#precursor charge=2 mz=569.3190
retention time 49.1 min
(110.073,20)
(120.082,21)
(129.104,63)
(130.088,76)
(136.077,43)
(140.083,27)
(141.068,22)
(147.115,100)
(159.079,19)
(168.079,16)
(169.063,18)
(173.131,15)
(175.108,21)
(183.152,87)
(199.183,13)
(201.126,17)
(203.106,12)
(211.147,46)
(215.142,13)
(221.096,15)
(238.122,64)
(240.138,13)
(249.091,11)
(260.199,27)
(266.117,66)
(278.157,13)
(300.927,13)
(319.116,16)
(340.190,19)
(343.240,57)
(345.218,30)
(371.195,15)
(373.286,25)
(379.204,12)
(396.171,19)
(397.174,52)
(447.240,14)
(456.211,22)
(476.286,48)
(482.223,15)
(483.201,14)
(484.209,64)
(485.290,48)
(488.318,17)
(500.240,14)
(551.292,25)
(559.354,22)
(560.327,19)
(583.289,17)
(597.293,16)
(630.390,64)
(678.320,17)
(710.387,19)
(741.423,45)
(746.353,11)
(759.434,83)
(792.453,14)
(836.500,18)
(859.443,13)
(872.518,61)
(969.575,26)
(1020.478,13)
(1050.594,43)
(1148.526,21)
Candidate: N[-17.0265]APLEAADLIK (75%)
Peak annotations: 147.115 is y1; 260.199 is y2; 373.286 is y3; 488.318 is y4; 559.354 is y5; 630.390 is y6; 759.434 is y7; 872.518 is y8; 969.575 is y9; 485.290 is y9 2+; 169.063 is b2; 266.117 is b3; 379.204 is b4; 129.104 is y1-H2O; 130.088 is y1-NH3; 741.423 is y7-H2O; 476.286 is y9-H2O 2+; 249.091 is b3-NH3; 141.068 is a2; 238.122 is a3; 183.152 is int PL-CO; 211.147 is int PL; 340.190 is int PLE; 371.195 is int AADL; 597.293 is int PLEAAD

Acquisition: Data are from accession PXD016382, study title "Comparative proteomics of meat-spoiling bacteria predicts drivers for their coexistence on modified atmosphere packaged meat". Sample details: material: bacterial cells; medium: meat simulation medium; time: exponential growth phase. The proteins were cleaved with trypsin. The mass spectrometer used was Q Exactive HF-X, with HCD as the fragmentation method.